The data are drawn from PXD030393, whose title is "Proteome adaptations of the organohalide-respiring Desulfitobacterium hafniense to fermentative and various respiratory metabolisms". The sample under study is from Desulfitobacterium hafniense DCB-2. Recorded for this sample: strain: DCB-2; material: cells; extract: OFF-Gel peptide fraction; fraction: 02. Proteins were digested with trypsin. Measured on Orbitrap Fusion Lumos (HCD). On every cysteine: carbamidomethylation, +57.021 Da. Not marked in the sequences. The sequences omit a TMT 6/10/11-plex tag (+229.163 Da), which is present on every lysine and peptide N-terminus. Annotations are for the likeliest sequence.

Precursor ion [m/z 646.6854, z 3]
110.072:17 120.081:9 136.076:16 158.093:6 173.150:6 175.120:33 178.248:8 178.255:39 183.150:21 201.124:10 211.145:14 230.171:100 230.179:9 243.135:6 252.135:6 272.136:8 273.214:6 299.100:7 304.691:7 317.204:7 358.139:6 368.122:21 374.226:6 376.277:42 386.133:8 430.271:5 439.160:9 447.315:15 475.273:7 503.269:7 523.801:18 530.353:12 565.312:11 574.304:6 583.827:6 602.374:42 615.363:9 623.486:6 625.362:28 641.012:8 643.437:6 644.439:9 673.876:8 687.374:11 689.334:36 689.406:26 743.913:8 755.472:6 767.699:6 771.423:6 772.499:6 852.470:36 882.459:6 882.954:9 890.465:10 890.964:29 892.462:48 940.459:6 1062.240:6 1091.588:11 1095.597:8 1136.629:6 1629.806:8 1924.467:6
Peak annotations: 175.120 -> y1, 565.312 -> y4, 892.462 -> y7, 625.362 -> y8++, 317.204 -> b1, 374.226 -> b2, 503.269 -> b3, 574.304 -> b4, 689.334 -> b5, 523.801 -> b6++, 687.374 -> b9++, 743.913 -> b10++, 158.093 -> y1-NH3, 272.136 -> y2-NH3, 673.876 -> y9-H2O++, 475.273 -> a3, 641.012 -> parent-NH3+++, 136.076 -> immonium Y, 230.171 -> intact tag
Match: SGEADKPTELYNR
Confidence in the match: 0.99
Formula: C78[13C]8H138N20[15N]2O28; Precursor mass error: +4.3 ppm; Cleavages seen: 9 of 12; From protein: Protein translocase subunit SecA (secA, Q24MT3); Observed mass: 1937.034 Da; Specificity: one end was not made by the enzyme; Residues whose order the peaks leave open: P7-E9, Y11-N12